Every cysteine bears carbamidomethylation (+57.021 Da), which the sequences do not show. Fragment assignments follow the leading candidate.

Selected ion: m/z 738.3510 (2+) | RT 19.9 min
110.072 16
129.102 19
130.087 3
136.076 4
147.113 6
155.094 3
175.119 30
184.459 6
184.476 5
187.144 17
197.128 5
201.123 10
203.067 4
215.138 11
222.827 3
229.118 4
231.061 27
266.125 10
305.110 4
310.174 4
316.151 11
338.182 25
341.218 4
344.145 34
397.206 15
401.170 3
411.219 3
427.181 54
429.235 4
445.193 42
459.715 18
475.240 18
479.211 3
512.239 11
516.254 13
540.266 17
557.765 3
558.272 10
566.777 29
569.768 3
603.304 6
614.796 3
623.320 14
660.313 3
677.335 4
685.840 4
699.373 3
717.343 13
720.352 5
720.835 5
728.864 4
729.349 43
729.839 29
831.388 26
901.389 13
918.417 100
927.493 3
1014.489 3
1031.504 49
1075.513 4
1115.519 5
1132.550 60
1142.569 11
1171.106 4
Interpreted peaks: 110.072 H immonium | 136.076 Y immonium | 175.119 y1 | 187.144 int(IT-CO) | 197.128 int(IT-H2O) | 201.123 int(LS) | 203.067 a2 | 215.138 int(IT) | 229.118 int(DI) | 231.061 b2 | 266.125 int(QH) | 316.151 a3 | 338.182 y2 | 344.145 b3 | 427.181 b4-H2O | 445.193 b4 | 459.715 y7 2+ | 475.240 y3 | 516.254 y8 2+ | 540.266 b5-H2O | 558.272 b5 | 566.777 y9 2+ | 603.304 y4 | 623.320 y10 2+ | 717.343 y5 | 729.349 precursor-H2O 2+ | 729.839 precursor-NH3 2+ | 831.388 y6 | 901.389 y7-NH3 | 918.417 y7 | 1031.504 y8 | 1115.519 y9-NH3 | 1132.550 y9
Shortlist: {"DDITLSNNQHYR": 0.99}
Chemical formula: C61H94N20O23
Mass error: +5.0 ppm
Matched intensity: 83%
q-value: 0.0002
Taxon: Psylliodes chrysocephalus
Measured neutral mass: 1474.687 Da

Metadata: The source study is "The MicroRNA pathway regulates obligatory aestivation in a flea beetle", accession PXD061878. Species sampled: Psylliodes chrysocephalus. Sample details: material: whole body, adult females (pool of 4). Protease: trypsin. How were the spectra acquired? On Q Exactive, using HCD.